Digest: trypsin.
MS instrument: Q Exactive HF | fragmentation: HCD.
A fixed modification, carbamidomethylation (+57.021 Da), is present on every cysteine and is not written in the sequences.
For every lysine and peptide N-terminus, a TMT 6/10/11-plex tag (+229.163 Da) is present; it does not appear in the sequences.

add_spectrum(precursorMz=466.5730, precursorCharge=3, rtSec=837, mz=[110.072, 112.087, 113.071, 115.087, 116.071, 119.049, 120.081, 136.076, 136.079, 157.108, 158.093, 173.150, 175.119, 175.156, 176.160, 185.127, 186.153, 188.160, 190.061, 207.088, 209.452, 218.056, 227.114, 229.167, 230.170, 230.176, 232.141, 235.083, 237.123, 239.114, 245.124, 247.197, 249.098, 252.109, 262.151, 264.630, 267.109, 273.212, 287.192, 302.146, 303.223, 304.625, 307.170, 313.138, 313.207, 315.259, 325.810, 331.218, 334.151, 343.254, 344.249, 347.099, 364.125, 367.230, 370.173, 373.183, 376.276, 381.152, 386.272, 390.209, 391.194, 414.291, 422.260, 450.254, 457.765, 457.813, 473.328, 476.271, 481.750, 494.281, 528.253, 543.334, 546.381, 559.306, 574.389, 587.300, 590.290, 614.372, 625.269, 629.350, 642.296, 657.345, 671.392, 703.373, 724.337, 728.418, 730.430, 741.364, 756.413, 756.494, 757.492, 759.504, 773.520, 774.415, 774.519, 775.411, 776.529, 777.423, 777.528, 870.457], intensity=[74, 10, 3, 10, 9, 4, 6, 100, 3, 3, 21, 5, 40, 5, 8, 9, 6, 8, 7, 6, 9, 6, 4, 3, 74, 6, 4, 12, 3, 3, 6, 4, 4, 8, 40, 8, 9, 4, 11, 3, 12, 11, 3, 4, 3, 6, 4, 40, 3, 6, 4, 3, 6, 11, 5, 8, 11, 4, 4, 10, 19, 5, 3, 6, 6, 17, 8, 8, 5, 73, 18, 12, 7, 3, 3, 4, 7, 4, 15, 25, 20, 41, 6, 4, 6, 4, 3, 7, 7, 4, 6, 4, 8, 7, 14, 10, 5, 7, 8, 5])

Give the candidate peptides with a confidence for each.
TYYVNHESR, 0.99

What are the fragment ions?
imm. H at 110.072, imm. R-NH3 at 112.087, imm. Y at 136.076, y1-H2O at 157.108, y1-NH3 at 158.093, y1 at 175.119, whole tag at 230.170, internal HE-CO at 239.114, y2-NH3 at 245.124, internal HE-H2O at 249.098, internal NH at 252.109, y2 at 262.151, y4++ at 264.630, internal HE at 267.109, y7+++ at 302.146, a1 at 303.223, y5-NH3++ at 313.138, b1 at 331.218, y3-H2O at 373.183, internal NHE at 381.152, y3 at 391.194, b2-H2O at 476.271, b2 at 494.281, y4 at 528.253, y5-NH3 at 625.269, a3 at 629.350, y5 at 642.296, b3 at 657.345, y6-NH3 at 724.337, a4 at 728.418, y6 at 741.364, b4 at 756.413, b5 at 870.457